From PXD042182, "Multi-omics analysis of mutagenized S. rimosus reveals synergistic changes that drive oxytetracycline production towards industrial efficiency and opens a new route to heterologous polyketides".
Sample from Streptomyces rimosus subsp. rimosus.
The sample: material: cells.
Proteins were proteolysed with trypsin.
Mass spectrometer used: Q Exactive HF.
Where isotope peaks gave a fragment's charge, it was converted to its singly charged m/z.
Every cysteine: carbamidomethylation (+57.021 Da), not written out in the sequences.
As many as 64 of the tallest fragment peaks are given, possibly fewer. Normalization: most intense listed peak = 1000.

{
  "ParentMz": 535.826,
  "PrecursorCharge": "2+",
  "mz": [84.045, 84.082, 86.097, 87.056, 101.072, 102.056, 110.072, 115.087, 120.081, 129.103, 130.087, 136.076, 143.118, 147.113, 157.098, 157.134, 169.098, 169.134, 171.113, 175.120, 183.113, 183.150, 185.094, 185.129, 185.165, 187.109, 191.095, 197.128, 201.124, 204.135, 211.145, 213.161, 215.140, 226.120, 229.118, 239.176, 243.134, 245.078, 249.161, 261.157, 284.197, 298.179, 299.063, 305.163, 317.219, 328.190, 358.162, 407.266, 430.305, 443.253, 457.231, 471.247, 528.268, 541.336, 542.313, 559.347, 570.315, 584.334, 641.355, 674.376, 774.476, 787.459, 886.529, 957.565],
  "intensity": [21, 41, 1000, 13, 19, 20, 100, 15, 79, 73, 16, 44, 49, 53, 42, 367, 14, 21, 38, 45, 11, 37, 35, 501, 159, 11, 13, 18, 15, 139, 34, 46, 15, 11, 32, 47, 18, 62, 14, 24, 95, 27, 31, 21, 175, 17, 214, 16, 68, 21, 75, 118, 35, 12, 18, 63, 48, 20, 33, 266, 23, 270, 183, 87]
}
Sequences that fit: {"LAVIDELLGK": 0.99}
Mods: none
Chemical formula: C49H87N11O15
Calculated mass: 1069.6383 Da
Intensity explained: 83%
Bonds covered: 9 of 9
From protein: Phosphoglycerate kinase (pgk, A0ABY3ZB14)
Location: 207-216
Peak identities:
m/z 86.097: L/I immonium
m/z 185.129: b2
m/z 157.134: a2
m/z 787.459: y7
m/z 674.376: y6
m/z 358.162: int(IDE)
m/z 886.529: y8
m/z 317.219: y3
m/z 185.165: int(VI-CO)
m/z 204.135: y2
m/z 471.247: int(IDEL)
m/z 284.197: b3
m/z 957.565: y9
m/z 457.231: int(VIDE)
m/z 129.103: y1-H2O
m/z 430.305: y4
m/z 559.347: y5
m/z 245.078: int(DE)
m/z 147.113: y1
m/z 143.118: int(AV-CO)
m/z 213.161: int(VI)
m/z 84.082: K-NH3 immonium
m/z 171.113: int(AV)
m/z 641.355: b6
m/z 229.118: int(ID)
m/z 84.045: E-H2O immonium
m/z 102.056: E immonium
m/z 243.134: int(EL)
m/z 328.190: int(VID)
m/z 130.087: y1-NH3
m/z 215.140: int(EL-CO)
m/z 201.124: int(ID-CO)
m/z 541.336: y5-H2O
m/z 187.109: y2-NH3